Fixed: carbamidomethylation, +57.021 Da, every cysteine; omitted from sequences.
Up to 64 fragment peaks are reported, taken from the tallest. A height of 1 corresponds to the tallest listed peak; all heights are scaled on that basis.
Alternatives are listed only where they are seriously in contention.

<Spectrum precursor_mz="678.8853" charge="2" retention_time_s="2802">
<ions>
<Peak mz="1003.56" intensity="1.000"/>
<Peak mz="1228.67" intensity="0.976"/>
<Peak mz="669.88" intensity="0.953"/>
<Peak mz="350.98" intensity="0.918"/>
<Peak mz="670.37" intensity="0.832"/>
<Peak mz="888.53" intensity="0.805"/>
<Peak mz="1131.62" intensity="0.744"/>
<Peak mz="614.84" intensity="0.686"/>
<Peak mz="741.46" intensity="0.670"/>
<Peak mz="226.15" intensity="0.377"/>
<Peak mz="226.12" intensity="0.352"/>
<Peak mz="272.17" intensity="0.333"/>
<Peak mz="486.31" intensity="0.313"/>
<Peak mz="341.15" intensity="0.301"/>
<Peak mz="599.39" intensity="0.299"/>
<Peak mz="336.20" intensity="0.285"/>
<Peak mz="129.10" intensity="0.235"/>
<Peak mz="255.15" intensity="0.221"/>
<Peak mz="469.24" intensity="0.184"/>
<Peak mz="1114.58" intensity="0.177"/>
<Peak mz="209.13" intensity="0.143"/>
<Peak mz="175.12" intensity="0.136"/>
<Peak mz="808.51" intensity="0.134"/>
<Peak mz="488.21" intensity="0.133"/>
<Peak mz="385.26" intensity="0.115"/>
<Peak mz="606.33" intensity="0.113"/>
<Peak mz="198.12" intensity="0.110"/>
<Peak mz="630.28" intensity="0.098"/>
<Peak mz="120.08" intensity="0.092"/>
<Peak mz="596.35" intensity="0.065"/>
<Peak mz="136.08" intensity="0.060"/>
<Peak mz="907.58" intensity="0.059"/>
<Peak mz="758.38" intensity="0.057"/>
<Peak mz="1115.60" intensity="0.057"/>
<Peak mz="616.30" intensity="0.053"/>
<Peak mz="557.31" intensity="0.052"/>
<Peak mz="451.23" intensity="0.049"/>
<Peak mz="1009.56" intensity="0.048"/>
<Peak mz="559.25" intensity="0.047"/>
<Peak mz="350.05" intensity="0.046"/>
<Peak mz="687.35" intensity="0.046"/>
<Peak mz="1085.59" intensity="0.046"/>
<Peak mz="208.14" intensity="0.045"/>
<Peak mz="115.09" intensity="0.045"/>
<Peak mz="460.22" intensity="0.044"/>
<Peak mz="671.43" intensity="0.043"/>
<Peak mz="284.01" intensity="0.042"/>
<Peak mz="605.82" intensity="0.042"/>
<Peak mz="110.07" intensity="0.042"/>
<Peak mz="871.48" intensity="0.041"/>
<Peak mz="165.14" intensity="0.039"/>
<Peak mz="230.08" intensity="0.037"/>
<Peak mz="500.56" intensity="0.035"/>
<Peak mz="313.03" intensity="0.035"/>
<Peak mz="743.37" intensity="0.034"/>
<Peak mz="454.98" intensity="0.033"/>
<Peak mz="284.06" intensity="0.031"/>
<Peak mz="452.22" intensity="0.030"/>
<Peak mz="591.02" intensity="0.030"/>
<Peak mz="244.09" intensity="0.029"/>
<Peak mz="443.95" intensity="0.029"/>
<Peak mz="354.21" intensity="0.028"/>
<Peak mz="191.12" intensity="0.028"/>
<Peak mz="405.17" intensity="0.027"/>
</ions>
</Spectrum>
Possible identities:
1. KPQDFAAITIPR (firm)
Chemical formula: C62H101N17O17
Matched intensity: 81%
Backbone bonds with an ion: 11 of 11
Protein match: Transcription factor 19 (TCF19, Q9Y242)
Location: 127-138
Protein's organism: Homo sapiens
Fragment ions: 120.08 is imm(F); 175.12 is y1; 198.12 is PQ-CO internal; 208.14 is b2-H2O; 209.13 is b2-NH3; 226.12 is PQ internal; 226.15 is b2; 244.09 is QD internal; 255.15 is y2-NH3; 272.17 is y2; 336.20 is b3-H2O; 341.15 is PQD internal; 354.21 is b3; 385.26 is y3; 451.23 is b4-H2O; 452.22 is b4-NH3; 469.24 is b4; 486.31 is y4; 488.21 is PQDF internal; 557.31 is y10-H2O²⁺; 559.25 is PQDFA internal; 599.39 is y5; 606.33 is y11-NH3²⁺; 614.84 is y11²⁺; 669.88 is p-H2O²⁺; 670.37 is p-NH3²⁺; 687.35 is b6; 741.46 is y7; 888.53 is y8; 1003.56 is y9; 1085.59 is b10; 1114.58 is y10-NH3; 1131.62 is y10; 1228.67 is y11

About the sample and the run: The sample derives from Homo sapiens. The experiment used HCD for fragmentation.